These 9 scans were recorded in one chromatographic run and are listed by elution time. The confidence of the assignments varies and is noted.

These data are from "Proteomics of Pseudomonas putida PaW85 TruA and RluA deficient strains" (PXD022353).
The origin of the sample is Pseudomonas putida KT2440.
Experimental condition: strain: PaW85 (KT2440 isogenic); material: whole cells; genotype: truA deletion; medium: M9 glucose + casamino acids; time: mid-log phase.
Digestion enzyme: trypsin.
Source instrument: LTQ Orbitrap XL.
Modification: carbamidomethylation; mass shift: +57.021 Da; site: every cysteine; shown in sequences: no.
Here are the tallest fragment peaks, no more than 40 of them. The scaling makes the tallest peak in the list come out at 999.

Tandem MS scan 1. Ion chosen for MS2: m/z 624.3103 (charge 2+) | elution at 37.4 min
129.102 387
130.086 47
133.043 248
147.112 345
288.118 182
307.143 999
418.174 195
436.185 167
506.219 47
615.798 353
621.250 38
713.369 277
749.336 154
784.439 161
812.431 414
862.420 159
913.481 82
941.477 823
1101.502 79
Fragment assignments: y1 (147.112), y2 (307.143), y3 (436.185), b7 (713.369), b8 (812.431), b9 (941.477), b10 (1101.502), y1-H2O (129.102), y1-NH3 (130.086), y3-H2O (418.174), a8 (784.439), a9 (913.481), p-NH3 2+ (615.798), imm. C(cam) (133.043)
Likeliest peptide: RNSLNGAVECK
Certainty: probable
Modifications: only the fixed ones
Molecular formula: C49H86N18O18S
Monoisotopic mass: 1246.6088 Da

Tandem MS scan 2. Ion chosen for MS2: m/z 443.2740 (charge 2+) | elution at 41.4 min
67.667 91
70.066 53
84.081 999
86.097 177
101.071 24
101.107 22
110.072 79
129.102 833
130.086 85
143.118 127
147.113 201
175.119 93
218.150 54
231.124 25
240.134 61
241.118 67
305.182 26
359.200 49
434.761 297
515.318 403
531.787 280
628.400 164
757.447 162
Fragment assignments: y1 (147.113), y2 (218.150), y3 (305.182), y5 (515.318), y6 (628.400), y7 (757.447), y1-H2O (129.102), y1-NH3 (130.086), b2-H2O (240.134), b2-NH3 (241.118), a1 (101.107), p-NH3 2+ (434.761), imm. P (70.066), imm. K-NH3 (84.081), imm. L/I (86.097)
Likeliest peptide: KEIPLSAK
Certainty: possible
Close rivals: KELPLSAK (possible)
The I/L forms fit the peaks equally well.

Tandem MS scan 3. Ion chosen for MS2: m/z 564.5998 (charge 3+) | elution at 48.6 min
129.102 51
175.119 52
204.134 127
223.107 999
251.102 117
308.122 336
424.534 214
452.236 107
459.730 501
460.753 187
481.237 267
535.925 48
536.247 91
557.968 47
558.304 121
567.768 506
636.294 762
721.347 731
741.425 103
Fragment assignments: y1 (175.119), y7 2+ (459.730), y9 2+ (567.768), y10 2+ (636.294), y12 2+ (721.347), y12 3+ (481.237), b2 (251.102), b3 (308.122), a2 (223.107), internal-ASHR (452.236)
Likeliest peptide: SYGLHTDASHRYER
Certainty: probable
Modifications: none
Molecular formula: C72H106N24O24
Monoisotopic mass: 1690.7812 Da

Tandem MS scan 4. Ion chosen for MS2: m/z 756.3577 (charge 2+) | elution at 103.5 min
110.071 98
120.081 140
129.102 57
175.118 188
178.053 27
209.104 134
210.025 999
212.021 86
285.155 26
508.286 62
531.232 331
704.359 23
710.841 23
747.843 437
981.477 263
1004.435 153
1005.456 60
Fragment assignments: y1 (175.118), y4 (508.286), y8 (981.477), b4 (531.232), p-NH3 2+ (747.843)
Likeliest peptide: RCVDACIEIGYR
Certainty: probable
Modifications: only the fixed ones
Molecular formula: C62H102N20O20S2
Monoisotopic mass: 1510.7021 Da

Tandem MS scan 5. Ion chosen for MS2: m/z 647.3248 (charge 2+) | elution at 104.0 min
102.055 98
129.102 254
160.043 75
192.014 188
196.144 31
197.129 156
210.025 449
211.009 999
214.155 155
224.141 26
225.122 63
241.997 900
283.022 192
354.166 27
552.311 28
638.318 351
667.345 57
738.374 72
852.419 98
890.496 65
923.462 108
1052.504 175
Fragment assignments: y4 (552.311), y5 (667.345), y6 (738.374), y7 (852.419), y8 (923.462), y9 (1052.504), b2-H2O (224.141), b2-NH3 (225.122), b3-NH3 (354.166), a2 (214.155), p-H2O 2+ (638.318), imm. E (102.055)
Likeliest peptide: QLEANADITRY
Certainty: confident
Modifications: none
Molecular formula: C55H88N16O20
Monoisotopic mass: 1292.6361 Da

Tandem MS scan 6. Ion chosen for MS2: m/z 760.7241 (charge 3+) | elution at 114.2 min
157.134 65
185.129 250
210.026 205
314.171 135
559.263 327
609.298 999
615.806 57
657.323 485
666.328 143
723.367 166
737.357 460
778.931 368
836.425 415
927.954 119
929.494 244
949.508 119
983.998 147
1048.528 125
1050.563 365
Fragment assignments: y5 (609.298), y6 (737.357), y7 (836.425), y8 (949.508), y9 (1050.563), y16 2+ (983.998), y17 2+ (1048.528), b2 (185.129), b3 (314.171), b9 2+ (559.263), b10 2+ (615.806), b11 2+ (666.328), b11-H2O 2+ (657.323), a2 (157.134)
Likeliest peptide: LAELCQHHQITLVQPSSYR
Certainty: probable
Modifications: only the fixed ones
Molecular formula: C99H158N30O30S
Monoisotopic mass: 2279.1481 Da

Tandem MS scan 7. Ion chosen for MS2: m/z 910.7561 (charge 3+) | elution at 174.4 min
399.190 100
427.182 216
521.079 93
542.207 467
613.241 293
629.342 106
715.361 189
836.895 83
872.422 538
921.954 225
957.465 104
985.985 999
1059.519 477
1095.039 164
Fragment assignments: y12 2+ (629.342), y14 2+ (715.361), y16 2+ (836.895), y17 2+ (872.422), y18 2+ (921.954), y19 2+ (957.465), y20 2+ (985.985), y21 2+ (1059.519), y22 2+ (1095.039), b4 (427.182), b5 (542.207), b6 (613.241), a4 (399.190)
Likeliest peptide: (pyro)-QSDLDAFGAVAQDGDQAGADRLVSQGR
Certainty: probable
Modifications: cyclisation to pyroglutamate on the N-terminus
Molecular formula: C112H176N36O44
Monoisotopic mass: 2729.2641 Da

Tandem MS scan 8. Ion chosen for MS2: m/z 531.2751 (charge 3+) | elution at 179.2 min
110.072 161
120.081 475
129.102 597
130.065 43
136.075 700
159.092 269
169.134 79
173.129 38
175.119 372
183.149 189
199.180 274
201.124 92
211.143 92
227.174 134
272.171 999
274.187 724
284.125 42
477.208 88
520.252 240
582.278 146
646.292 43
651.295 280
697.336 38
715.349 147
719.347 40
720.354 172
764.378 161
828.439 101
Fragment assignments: y1 (175.119), y2 (274.187), y4 (520.252), y5 (651.295), y6 (764.378), b6 (715.349), b7 (828.439)
Likeliest peptide: ECLRGVILMMDVR
Certainty: confident
Modifications: only the fixed ones
Molecular formula: C66H118N20O19S3
Monoisotopic mass: 1590.8044 Da

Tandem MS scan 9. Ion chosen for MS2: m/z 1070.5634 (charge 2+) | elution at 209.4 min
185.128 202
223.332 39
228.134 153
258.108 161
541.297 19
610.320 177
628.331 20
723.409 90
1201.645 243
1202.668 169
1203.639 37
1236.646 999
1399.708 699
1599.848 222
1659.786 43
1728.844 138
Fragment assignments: y10 (1236.646), y11 (1399.708), b2 (185.128), b5 (541.297), b6 (628.331), b6-H2O (610.320), b7-H2O (723.409), internal-VQ (228.134), internal-QE (258.108)
Likeliest peptide: ALVQESIYPQFMEVVMKK
Certainty: probable
Modifications: none
Molecular formula: C98H158N22O27S2
Monoisotopic mass: 2139.1108 Da